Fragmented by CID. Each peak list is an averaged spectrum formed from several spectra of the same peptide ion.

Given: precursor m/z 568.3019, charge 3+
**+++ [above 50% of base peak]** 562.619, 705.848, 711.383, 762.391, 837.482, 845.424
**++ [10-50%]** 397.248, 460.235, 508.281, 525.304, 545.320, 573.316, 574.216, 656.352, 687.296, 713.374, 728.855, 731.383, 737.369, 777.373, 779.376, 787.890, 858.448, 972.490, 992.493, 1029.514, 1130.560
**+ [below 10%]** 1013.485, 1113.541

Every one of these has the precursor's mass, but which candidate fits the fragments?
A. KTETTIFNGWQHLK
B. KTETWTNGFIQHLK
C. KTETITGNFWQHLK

Result: C, KTETITGNFWQHLK.

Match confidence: 0.99
Annotation:
mz,ion
397.25,y3
460.24,b4
508.28,y4-17
525.30,y4
545.32,a5
562.62,prec-17^3
573.32,b5
656.35,b6-18
711.38,y5
713.37,b7-18
728.86,y12-17^2
731.38,b7
737.37,y12^2
779.38,y13-17^2
787.89,y13^2
845.42,b8
858.45,y6
972.49,y7
992.49,b9
1029.51,y8
1113.54,y9-17
1130.56,y9